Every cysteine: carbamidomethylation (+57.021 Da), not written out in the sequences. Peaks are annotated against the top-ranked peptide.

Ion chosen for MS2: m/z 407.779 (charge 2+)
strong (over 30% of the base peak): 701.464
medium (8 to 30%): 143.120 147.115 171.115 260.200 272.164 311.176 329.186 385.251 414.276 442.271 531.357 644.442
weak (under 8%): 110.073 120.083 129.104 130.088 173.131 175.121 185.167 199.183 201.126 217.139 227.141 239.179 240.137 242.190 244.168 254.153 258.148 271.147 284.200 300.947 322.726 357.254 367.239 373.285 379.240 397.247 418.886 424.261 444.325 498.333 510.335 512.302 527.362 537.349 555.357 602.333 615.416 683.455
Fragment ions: 147.115 [y1 +K] | 260.200 [y2 +I] | 373.285 [y3 +L] | 444.325 [y4 +A] | 531.357 [y5 +S] | 644.442 [y6 +L] | 322.726 [y6^2] | 701.464 [y7 +G] | 171.115 [b2 +IG] | 284.200 [b3 +L] | 442.271 [b5 +SA] | 555.357 [b6 +L] | 129.104 [y1-H2O] | 130.088 [y1-NH3] | 242.190 [y2-H2O] | 683.455 [y7-H2O] | 424.261 [b5-H2O] | 537.349 [b6-H2O] | 143.120 [a2] | 414.276 [a5] | 527.362 [a6] | 173.131 [int(LS-CO)] | 201.126 [int(LS)] | 240.137 [int(GLS-H2O)] | 254.153 [int(LSA-H2O)] | 258.148 [int(GLS)] | 272.164 [int(LSA)] | 329.186 [int(GLSA)] | 385.251 [int(LSAL)]
Candidate peptides:
- IGLSALIK	very high, 99%
Elemental formula: C38H71N9O10 | Backbone bonds with an ion: 7 of 7 | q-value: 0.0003 | Source protein: Single-stranded-DNA-specific exonuclease RecJ (recJ, A0AAW9JRD0)

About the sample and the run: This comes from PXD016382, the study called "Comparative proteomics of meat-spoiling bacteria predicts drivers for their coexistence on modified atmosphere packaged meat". The sample: material: bacterial cells; medium: meat simulation medium; time: exponential growth phase. Digestion protease: trypsin. Data were collected with HCD fragmentation on Q Exactive HF-X.